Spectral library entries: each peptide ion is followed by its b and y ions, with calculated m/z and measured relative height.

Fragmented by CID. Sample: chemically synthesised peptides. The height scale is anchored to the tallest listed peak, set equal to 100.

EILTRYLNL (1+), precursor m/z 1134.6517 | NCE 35
613.367 ... 21 b5
678.393 ... 7 y5
776.430 ... 11 b6
779.441 ... 7 y6
889.514 ... 15 b7
892.525 ... 10 y7
1003.557 ... 72 b8
1005.609 ... 100 y8

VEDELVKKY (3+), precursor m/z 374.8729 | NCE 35
182.081 ... 1 y1
229.118 ... 8 b2
325.715 ... 5 y5++
344.145 ... 2 b3
390.237 ... 7 y6++
438.271 ... 2 y3
447.750 ... 74 y7++
512.271 ... 100 y8++
537.340 ... 1 y4
650.424 ... 1 y5

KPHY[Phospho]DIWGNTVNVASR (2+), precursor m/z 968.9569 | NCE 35
333.188 ... 2 y3
432.257 ... 1 y4
546.299 ... 5 y5
606.244 ... 1 b4
608.825 ... 3 y11++
645.368 ... 3 y6
721.271 ... 2 b5
746.416 ... 4 y7
802.867 ... 1 b13++
834.355 ... 4 b6
838.385 ... 4 b14++
856.383 ... 100 y14++
860.458 ... 10 y8
881.901 ... 1 b15++
904.909 ... 31 y15++
917.480 ... 13 y9
1020.434 ... 3 b7
1077.455 ... 1 b8
1103.559 ... 13 y10
1191.498 ... 1 b9
1216.643 ... 10 y11
1331.670 ... 5 y12
1391.614 ... 1 b11
1505.657 ... 2 b12
1574.700 ... 12 y13
1604.726 ... 2 b13
1675.763 ... 1 b14
1711.759 ... 3 y14
1762.795 ... 3 b15

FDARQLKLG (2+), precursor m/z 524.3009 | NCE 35
189.123 ... 7 y2
263.103 ... 4 b2
317.218 ... 4 y3
393.253 ... 100 y7++
430.302 ... 19 y4
450.767 ... 3 y8++
486.785 ... 90 b8++
490.241 ... 2 b4
618.299 ... 3 b5
714.462 ... 2 y6
731.383 ... 30 b6
785.499 ... 2 y7
859.478 ... 17 b7

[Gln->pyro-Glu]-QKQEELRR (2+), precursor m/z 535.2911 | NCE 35
175.119 ... 64 y1
240.134 ... 32 b2
249.121 ... 2 b4++
287.177 ... 6 y4++
313.643 ... 4 b5++
331.220 ... 5 y2
351.698 ... 35 y5++
368.193 ... 23 b3
370.185 ... 7 b6++
415.728 ... 26 y6++
444.304 ... 56 y3
448.235 ... 9 b7++
479.775 ... 30 y7++
497.235 ... 34 b4
573.347 ... 44 y4
626.278 ... 23 b5
702.389 ... 11 y5
739.362 ... 7 b6
830.448 ... 3 y6
895.463 ... 100 b7

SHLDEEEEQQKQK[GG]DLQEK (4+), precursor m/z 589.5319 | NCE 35
225.098 ... 11 b2
259.153 ... 5 y4++
276.155 ... 2 y2
338.182 ... 9 b3
356.151 ... 3 b6++
404.214 ... 3 y3
420.672 ... 4 b7++
437.735 ... 5 y6++
451.869 ... 2 b11+++
453.209 ... 13 b4
462.916 ... 3 y10+++
485.193 ... 12 b8++
494.555 ... 10 b12+++
501.764 ... 4 y7++
505.930 ... 7 y11+++
517.298 ... 17 y4
549.223 ... 10 b9++
565.812 ... 40 y8++
575.268 ... 11 b13+++
582.252 ... 2 b5
613.252 ... 2 b10++
613.610 ... 17 b14+++
629.841 ... 38 y9++
632.325 ... 19 y5
634.973 ... 3 y14+++
651.305 ... 2 b15+++
673.315 ... 14 y15+++
677.299 ... 9 b11++
693.870 ... 27 y10++
711.294 ... 100 b6
737.005 ... 4 b17+++
741.329 ... 9 b12++
758.392 ... 25 y11++
822.913 ... 13 y12++
840.337 ... 27 b7
874.463 ... 5 y6
887.434 ... 2 y13++
919.911 ... 1 b14++
951.956 ... 3 y14++
969.380 ... 8 b8
1002.521 ... 2 y7
1009.469 ... 2 y15++
1097.438 ... 1 b9
1225.497 ... 1 b10

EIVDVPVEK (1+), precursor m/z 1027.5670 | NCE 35
375.224 ... 1 y3
457.229 ... 5 b4
472.277 ... 100 y4
556.298 ... 7 b5
571.345 ... 43 y5
653.350 ... 2 b6
686.372 ... 9 y6
752.419 ... 2 b7
785.440 ... 5 y7
881.461 ... 4 b8
898.524 ... 2 y8

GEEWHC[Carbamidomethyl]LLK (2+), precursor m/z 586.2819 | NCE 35
187.071 ... 16 b2
260.197 ... 12 y2
316.114 ... 15 b3
335.689 ... 5 y5++
373.281 ... 11 y3
428.729 ... 27 y6++
456.687 ... 4 b7++
493.250 ... 47 y7++
502.193 ... 9 b4
513.229 ... 2 b8++
533.312 ... 71 y4
557.771 ... 5 y8++
639.252 ... 31 b5
670.370 ... 100 y5
799.283 ... 11 b6
856.450 ... 65 y6
912.367 ... 31 b7
985.492 ... 28 y7
1025.451 ... 68 b8

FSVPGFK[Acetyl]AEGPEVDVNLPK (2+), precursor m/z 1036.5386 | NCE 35
471.293 ... 1 y4
570.361 ... 2 y5
685.388 ... 3 y6
784.456 ... 2 y7
805.424 ... 2 b7
858.417 ... 2 b16++
869.954 ... 100 y16++
876.461 ... 2 b8
914.959 ... 2 b17++
919.488 ... 10 y17++
963.004 ... 2 y18++
963.486 ... 2 b18++
1005.504 ... 7 b9
1010.552 ... 7 y9
1062.526 ... 1 b10
1067.573 ... 13 y10
1196.616 ... 6 y11
1267.653 ... 10 y12
1387.689 ... 2 b13
1437.758 ... 4 y13
1601.785 ... 1 b15
1641.848 ... 1 y15
1738.901 ... 2 y16
1828.912 ... 2 b17